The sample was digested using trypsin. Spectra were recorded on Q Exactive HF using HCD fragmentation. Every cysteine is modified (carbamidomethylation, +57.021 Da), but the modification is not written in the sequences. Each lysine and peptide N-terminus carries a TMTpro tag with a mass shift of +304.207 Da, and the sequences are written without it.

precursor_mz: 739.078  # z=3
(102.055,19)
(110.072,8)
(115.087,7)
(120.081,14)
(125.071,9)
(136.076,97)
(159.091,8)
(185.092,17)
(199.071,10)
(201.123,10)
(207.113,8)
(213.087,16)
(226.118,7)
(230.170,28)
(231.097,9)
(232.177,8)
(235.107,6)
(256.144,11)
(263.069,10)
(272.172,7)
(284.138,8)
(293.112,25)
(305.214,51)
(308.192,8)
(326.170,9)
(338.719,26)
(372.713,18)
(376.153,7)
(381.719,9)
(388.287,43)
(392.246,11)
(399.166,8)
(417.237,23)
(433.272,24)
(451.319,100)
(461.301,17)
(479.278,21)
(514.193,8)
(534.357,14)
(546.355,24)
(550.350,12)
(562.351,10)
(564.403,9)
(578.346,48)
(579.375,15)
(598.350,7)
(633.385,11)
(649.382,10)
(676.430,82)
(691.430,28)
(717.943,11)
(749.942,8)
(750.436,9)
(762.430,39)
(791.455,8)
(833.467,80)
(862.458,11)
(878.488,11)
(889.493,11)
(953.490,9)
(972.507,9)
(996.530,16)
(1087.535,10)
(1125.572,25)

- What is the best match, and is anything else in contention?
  {"QISEAYEVLSDPQK": "99%"}

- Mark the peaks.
  102.055 is imm(E); 136.076 is imm(Y); 185.092 is int DP-CO; 201.123 is int IS; 207.113 is int AY-CO; 213.087 is int DP; 226.118 is int PQ; 235.107 is int AY; 293.112 is int YE; 305.214 is intact tag; 338.719 is y3++; 433.272 is b1; 451.319 is y1; 546.355 is b2; 562.351 is y2-NH3; 579.375 is y2; 633.385 is b3; 676.430 is y3; 762.430 is b4; 791.455 is y4; 833.467 is b5; 878.488 is y5; 996.530 is b6; 1125.572 is b7

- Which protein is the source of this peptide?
  J domain-containing protein (AN1_LOCUS8417, A0A654EUI1), residues 49 to 62; number of other genes with the same peptide: 1.

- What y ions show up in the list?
  y1, y2, y3, y4 and y5.

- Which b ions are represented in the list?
  b1, b2, b3, b4, b5, b6 and b7.

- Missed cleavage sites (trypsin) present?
  It has none.